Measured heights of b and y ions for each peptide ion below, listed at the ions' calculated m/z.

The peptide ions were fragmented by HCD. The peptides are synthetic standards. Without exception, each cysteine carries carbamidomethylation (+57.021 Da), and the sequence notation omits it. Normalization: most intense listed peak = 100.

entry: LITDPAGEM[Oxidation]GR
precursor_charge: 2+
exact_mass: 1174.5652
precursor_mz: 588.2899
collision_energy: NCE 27
mz: [175.119, 227.175, 232.140, 328.223, 367.169, 379.176, 424.682, 443.250, 475.206, 508.218, 531.748, 565.240, 611.340, 636.277, 733.330, 848.357, 944.439, 949.404, 1062.488]
intensity: [1, 57, 2, 11, 68, 3, 6, 16, 6, 2, 3, 9, 2, 7, 100, 24, 1, 97, 2]
annotation: ["y_1", "b_2", "y_2", "b_3", "y_7++", "y_3", "y_8++", "b_4", "y_9++", "y_4", "y_10++", "y_5", "b_6", "y_6", "y_7", "y_8", "b_9", "y_9", "y_10"]

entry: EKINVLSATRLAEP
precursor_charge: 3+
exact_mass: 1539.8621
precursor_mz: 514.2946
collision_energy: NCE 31
mz: [116.071, 258.145, 371.229, 556.825, 584.340, 585.336, 648.885, 686.383, 713.407, 757.420, 844.452]
intensity: [100, 7, 16, 5, 32, 14, 9, 10, 14, 13, 82]
annotation: ["y_1", "b_2", "b_3", "b_10++", "b_5", "y_5", "b_12++", "y_6", "b_13++", "y_7", "y_8"]

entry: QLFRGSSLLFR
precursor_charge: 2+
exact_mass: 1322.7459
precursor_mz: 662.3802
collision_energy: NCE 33
mz: [175.119, 242.150, 322.187, 545.319, 722.420, 779.441, 889.489, 1002.573, 1149.641]
intensity: [100, 15, 26, 17, 20, 90, 37, 57, 29]
annotation: ["y_1", "b_2", "y_2", "b_4", "y_6", "y_7", "b_8", "b_9", "b_10"]

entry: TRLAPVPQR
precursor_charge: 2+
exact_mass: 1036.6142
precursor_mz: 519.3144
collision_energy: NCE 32
mz: [175.119, 258.156, 270.169, 298.679, 371.240, 400.230, 442.277, 468.791, 499.299, 596.352, 638.398, 667.389, 780.473, 863.510]
intensity: [81, 30, 6, 8, 7, 28, 14, 8, 3, 90, 100, 48, 91, 41]
annotation: ["y_1", "b_2", "b_5++", "y_5++", "b_3", "y_3", "b_4", "y_8++", "y_4", "y_5", "b_6", "y_6", "y_7", "b_8"]

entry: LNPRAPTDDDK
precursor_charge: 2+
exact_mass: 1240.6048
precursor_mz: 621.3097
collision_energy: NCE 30
mz: [147.113, 228.134, 262.140, 377.167, 507.746, 564.768, 865.453, 980.480, 1014.485, 1095.506]
intensity: [48, 32, 100, 47, 74, 25, 34, 86, 34, 28]
annotation: ["y_1", "b_2", "y_2", "y_3", "y_9++", "y_10++", "b_8", "b_9", "y_9", "b_10"]

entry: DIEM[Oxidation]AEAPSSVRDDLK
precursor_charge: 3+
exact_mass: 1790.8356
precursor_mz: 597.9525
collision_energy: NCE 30
mz: [147.113, 229.118, 260.197, 358.161, 460.246, 505.196, 508.772, 544.291, 608.812, 644.331, 709.317, 717.848, 782.370, 919.484, 1016.537, 1087.574]
intensity: [53, 73, 100, 29, 15, 14, 82, 68, 41, 89, 25, 34, 42, 22, 69, 24]
annotation: ["y_1", "b_2", "y_2", "b_3", "y_8++", "b_4", "y_9++", "y_10++", "y_11++", "y_12++", "b_13++", "y_13++", "y_14++", "y_8", "y_9", "y_10"]

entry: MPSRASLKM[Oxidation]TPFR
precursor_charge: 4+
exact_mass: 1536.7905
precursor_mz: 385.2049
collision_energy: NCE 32
mz: [175.119, 210.124, 260.648, 322.187, 398.213, 419.240, 436.245, 437.240, 454.755, 469.591, 498.271, 520.288, 533.789, 611.840, 655.356, 667.323, 743.387, 795.418]
intensity: [33, 15, 1, 15, 2, 100, 8, 2, 2, 9, 2, 45, 1, 1, 6, 23, 1, 2]
annotation: ["y_1", "y_3++", "y_4++", "y_2", "y_6++", "y_3", "b_8++", "y_11+++", "y_7++", "y_12+++", "y_8++", "y_4", "y_9++", "y_10++", "y_11++", "y_5", "b_7", "y_6"]

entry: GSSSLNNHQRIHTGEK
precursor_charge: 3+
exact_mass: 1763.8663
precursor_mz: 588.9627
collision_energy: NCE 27
mz: [145.061, 147.113, 319.125, 420.738, 434.225, 484.767, 553.297, 571.283, 610.318, 666.332, 667.340, 723.882, 745.366, 767.398, 809.888, 810.914]
intensity: [15, 6, 3, 4, 5, 11, 9, 15, 15, 5, 62, 58, 5, 79, 19, 100]
annotation: ["b_2", "y_1", "b_4", "y_7++", "y_4", "y_8++", "y_9++", "y_5", "y_10++", "b_12++", "y_11++", "y_12++", "b_14++", "y_13++", "b_15++", "y_14++"]

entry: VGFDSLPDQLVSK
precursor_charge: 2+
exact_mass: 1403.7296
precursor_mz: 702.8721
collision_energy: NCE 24
mz: [147.113, 157.097, 234.145, 304.166, 333.213, 419.193, 506.225, 619.309, 624.827, 786.436, 899.520, 986.552, 1072.531, 1101.579, 1171.599, 1248.647]
intensity: [4, 2, 11, 5, 4, 16, 4, 21, 7, 100, 12, 17, 5, 13, 4, 3]
annotation: ["y_1", "b_2", "y_2", "b_3", "y_3", "b_4", "b_5", "b_6", "y_11++", "y_7", "y_8", "y_9", "b_10", "y_10", "b_11", "y_11"]

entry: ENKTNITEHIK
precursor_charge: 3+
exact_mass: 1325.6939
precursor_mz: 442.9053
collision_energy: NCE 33
mz: [147.113, 199.132, 244.093, 260.197, 263.653, 294.143, 314.177, 370.719, 372.188, 397.256, 473.235, 478.264, 526.298, 542.311, 587.278, 599.333, 627.346, 740.430, 801.410, 854.473, 930.453, 955.521]
intensity: [42, 5, 1, 25, 1, 3, 11, 4, 3, 38, 3, 1, 37, 4, 12, 3, 100, 7, 1, 4, 1, 5]
annotation: ["y_1", "y_3++", "b_2", "y_2", "y_4++", "b_5++", "y_5++", "y_6++", "b_3", "y_3", "b_4", "y_8++", "y_4", "y_9++", "b_5", "y_10++", "y_5", "y_6", "b_7", "y_7", "b_8", "y_8"]

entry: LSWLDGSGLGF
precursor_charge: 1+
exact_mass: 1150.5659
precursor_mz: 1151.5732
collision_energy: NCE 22
mz: [223.108, 336.192, 387.203, 393.213, 480.245, 500.287, 537.267, 615.314, 652.294, 672.335, 759.367, 765.378, 816.389, 929.473, 951.457, 986.494, 1038.489]
intensity: [1, 1, 7, 2, 3, 7, 27, 20, 35, 10, 27, 24, 40, 100, 28, 34, 3]
annotation: ["y_2", "y_3", "b_3", "y_4", "y_5", "b_4", "y_6", "b_5", "y_7", "b_6", "b_7", "y_8", "b_8", "b_9", "y_9", "b_10", "y_10"]

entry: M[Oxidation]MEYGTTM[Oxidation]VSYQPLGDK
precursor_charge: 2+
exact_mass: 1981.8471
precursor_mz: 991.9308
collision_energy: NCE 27
mz: [147.113, 262.140, 279.083, 319.161, 408.126, 432.245, 529.298, 571.189, 628.211, 657.357, 729.258, 788.372, 820.420, 907.452, 977.341, 1006.520, 1076.410, 1153.556, 1254.604, 1355.651, 1412.673, 1454.564, 1575.736, 1704.779]
intensity: [4, 2, 55, 28, 66, 3, 100, 15, 4, 18, 7, 8, 16, 53, 3, 24, 11, 20, 29, 11, 44, 10, 21, 9]
annotation: ["y_1", "y_2", "b_2", "y_3", "b_3", "y_4", "y_5", "b_4", "b_5", "y_6", "b_6", "y_14++", "y_7", "y_8", "b_8", "y_9", "b_9", "y_10", "y_11", "y_12", "y_13", "b_12", "y_14", "y_15"]

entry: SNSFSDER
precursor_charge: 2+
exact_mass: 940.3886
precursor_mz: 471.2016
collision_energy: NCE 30
mz: [175.119, 202.082, 289.114, 304.162, 419.188, 506.221, 653.289, 740.321]
intensity: [36, 58, 10, 83, 19, 92, 49, 100]
annotation: ["y_1", "b_2", "b_3", "y_2", "y_3", "y_4", "y_5", "y_6"]

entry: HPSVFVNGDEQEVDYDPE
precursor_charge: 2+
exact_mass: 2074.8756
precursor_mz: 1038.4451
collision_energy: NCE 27
mz: [148.060, 235.119, 245.113, 360.140, 421.219, 541.749, 568.288, 605.778, 638.230, 667.356, 670.299, 719.833, 777.347, 781.399, 953.448, 1082.490, 1210.549, 1339.591, 1438.660, 1553.687, 1716.750, 1831.777]
intensity: [2, 3, 100, 19, 2, 2, 2, 1, 1, 6, 9, 2, 2, 4, 4, 4, 4, 14, 6, 4, 4, 13]
annotation: ["y_1", "b_2", "y_2", "y_3", "b_4", "b_10++", "b_5", "b_11++", "y_5", "b_6", "b_12++", "b_13++", "b_14++", "b_7", "b_9", "b_10", "b_11", "b_12", "b_13", "b_14", "b_15", "b_16"]